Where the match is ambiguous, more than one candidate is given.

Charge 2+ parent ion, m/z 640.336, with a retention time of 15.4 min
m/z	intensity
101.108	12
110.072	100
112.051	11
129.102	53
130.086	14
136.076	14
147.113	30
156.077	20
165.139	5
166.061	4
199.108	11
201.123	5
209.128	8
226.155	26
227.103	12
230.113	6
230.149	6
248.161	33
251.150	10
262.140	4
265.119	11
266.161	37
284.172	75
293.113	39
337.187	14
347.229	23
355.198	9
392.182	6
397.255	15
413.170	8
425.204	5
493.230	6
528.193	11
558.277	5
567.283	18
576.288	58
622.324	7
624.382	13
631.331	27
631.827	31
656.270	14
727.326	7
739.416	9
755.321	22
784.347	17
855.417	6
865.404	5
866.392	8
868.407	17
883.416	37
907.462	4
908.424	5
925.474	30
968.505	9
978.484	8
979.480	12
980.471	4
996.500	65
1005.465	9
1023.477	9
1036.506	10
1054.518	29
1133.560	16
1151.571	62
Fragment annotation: y1 +K 147.113, y2 +H 284.172, y3 +I 397.255, y5 +QV 624.382, y6 +D 739.416, y8 +GE 925.474, y9 +E 1054.518, y10 +P 1151.571, y10++ 576.288, b2 +KP 226.155, b3 +E 355.198, b7 784.347, b8 +V 883.416, b9 +I 996.500, b10 +H 1133.560, b10++ 567.283, y1-H2O 129.102, y1-NH3 130.086, y2-H2O 266.161, y8-H2O 907.462, y9-H2O 1036.506, b2-NH3 209.128, b3-H2O 337.187, b8-H2O 865.404, b8-NH3 866.392, b9-H2O 978.484, b9-NH3 979.480, b10-H2O++ 558.277, a1 101.108, a8 855.417, a9 968.505, parent-H2O++ 631.331, parent-NH3++ 631.827, int PE-CO 199.108, int PE 227.103, int IH 251.150, int PEGE 413.170, int PEGED 528.193, imm H 110.072
Best candidate: KPEGEDQVIHK, 0.99
Mods: none; Formula: C55H90N16O19; Calculated monoisotopic mass: 1278.6568 Da; Explained intensity: 76%; Protein match: Cytochrome c oxidase assembly protein (BKP66_14590, A0AAP7N6M0); Observed mass: 1278.657 Da; Order not fixed by the main ion series: G4-E5

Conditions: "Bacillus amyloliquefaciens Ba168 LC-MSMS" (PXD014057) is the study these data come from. The origin of the sample is Bacillus amyloliquefaciens. Recorded for this sample: strain: Ba168 (CGMCC 6462); material: culture supernatant proteins; medium: inorganic nitrogen medium (glucose, ammonium sulfate); time: 72 h; extract: ammonium sulfate precipitate, tryptic digest. The peptides come from proteins digested with trypsin. Instrument = Q Exactive.